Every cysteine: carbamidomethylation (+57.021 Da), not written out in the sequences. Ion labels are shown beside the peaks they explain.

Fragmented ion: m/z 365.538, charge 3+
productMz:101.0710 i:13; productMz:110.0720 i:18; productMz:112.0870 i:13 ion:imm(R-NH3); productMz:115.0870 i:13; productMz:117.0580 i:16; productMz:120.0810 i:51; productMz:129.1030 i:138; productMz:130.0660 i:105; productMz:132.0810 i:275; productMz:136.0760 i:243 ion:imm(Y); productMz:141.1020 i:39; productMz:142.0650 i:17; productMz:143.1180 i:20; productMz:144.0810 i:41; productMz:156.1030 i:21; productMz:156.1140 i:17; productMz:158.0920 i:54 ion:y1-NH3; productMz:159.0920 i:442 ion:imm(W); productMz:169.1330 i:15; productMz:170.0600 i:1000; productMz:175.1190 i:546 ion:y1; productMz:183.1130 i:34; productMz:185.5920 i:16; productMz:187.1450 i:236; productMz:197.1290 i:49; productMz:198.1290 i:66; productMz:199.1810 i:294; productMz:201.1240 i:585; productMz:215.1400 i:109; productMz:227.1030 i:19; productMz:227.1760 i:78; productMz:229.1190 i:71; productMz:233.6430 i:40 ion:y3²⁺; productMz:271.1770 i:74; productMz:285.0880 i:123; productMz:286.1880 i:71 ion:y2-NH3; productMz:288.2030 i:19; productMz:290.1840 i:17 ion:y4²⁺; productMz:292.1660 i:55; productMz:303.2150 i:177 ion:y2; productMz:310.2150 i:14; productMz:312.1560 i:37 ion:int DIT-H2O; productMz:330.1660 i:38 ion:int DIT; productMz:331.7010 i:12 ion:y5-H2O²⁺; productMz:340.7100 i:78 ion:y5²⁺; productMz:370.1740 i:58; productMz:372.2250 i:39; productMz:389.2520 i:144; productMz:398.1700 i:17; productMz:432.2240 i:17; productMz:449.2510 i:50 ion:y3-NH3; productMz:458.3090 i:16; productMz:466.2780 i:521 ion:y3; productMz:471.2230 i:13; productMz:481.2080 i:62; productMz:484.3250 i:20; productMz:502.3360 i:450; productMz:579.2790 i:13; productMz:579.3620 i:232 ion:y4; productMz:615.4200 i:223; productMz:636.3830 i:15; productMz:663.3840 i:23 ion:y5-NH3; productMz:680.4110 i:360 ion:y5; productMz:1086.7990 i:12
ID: WDITLYKR
Confidence: almost certain, 99%
Mods: none
Elemental formula: C52H79N13O13
Calculated monoisotopic mass: 1093.5920 Da
Organism: Neurospora crassa
Residues the ladder does not order: W1-I3

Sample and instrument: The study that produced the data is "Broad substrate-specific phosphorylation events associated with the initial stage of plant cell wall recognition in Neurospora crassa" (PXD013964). Source species: Neurospora crassa. Sample details: strain: FGSC 2489; genotype: wild type; medium: Vogel's salts, pre-grown on 2% sucrose; treatment: cellobiose; dose: 0.5%; time: 2 minute. Protease for the digest: trypsin. Instrument used: Q Exactive.